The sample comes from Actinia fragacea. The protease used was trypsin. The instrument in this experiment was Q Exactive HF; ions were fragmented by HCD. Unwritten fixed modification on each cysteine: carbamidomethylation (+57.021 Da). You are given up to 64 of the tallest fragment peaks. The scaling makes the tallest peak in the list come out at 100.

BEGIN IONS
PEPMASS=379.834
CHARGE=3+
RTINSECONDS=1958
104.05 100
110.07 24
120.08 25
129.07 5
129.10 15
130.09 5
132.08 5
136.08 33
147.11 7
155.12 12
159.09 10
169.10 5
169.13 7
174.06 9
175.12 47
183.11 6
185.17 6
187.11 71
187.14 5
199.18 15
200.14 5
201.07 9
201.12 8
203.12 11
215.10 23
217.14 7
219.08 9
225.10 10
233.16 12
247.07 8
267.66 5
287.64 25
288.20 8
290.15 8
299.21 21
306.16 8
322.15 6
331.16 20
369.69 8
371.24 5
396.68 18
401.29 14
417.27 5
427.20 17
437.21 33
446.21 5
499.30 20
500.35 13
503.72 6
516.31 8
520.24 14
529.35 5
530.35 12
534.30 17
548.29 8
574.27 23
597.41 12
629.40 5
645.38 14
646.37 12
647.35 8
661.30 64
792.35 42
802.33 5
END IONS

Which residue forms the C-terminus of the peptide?
The residue is arginine (R).

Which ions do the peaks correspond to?
y1 = 175.12; y2 = 290.15; y3 = 437.21; y4 = 574.27; y4^2 = 287.64; y5 = 661.30; y5^2 = 331.16; y6 = 792.35; y6^2 = 396.68; y7^2 = 446.21; y8^2 = 503.72; b2 = 247.07; y5-H2O^2 = 322.15; a2 = 219.08; internal-DV-CO = 187.11; internal-DV = 215.10; internal-SH = 225.10; immonium M = 104.05; immonium H = 110.07; immonium F = 120.08

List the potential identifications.
MDVMSHFDR
Estimated confidence: 0.99
Next best: n/a